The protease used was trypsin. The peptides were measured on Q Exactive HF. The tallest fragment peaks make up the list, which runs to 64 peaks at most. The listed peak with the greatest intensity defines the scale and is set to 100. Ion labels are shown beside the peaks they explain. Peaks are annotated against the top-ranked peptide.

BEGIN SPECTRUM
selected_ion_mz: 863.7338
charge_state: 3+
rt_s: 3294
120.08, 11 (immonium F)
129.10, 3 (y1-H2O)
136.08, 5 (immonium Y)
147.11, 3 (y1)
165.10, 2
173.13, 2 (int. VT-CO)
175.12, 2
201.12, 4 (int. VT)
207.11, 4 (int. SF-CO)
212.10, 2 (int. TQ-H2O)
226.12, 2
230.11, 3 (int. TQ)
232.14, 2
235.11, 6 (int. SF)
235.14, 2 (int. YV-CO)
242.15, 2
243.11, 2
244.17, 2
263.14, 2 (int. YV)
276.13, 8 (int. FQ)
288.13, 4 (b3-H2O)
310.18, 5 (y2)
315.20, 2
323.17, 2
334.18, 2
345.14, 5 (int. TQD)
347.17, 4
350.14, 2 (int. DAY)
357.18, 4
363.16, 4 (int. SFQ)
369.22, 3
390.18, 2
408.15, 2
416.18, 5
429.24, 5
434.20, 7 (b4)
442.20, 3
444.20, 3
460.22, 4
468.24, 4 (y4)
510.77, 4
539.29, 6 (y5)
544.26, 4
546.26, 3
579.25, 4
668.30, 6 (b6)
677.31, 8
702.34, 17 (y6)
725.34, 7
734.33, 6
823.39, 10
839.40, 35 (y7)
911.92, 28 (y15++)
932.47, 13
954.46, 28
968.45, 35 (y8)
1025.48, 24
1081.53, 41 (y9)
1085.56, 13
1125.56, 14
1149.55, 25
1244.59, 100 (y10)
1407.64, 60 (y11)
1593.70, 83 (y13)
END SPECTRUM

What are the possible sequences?
ASFQAYVTQDAYYLEHYASAYK (99%)

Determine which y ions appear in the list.
y1, y2, y4, y5, y6, y7, y8, y9, y10, y11, y13 and y15.

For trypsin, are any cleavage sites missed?
No missed cleavages.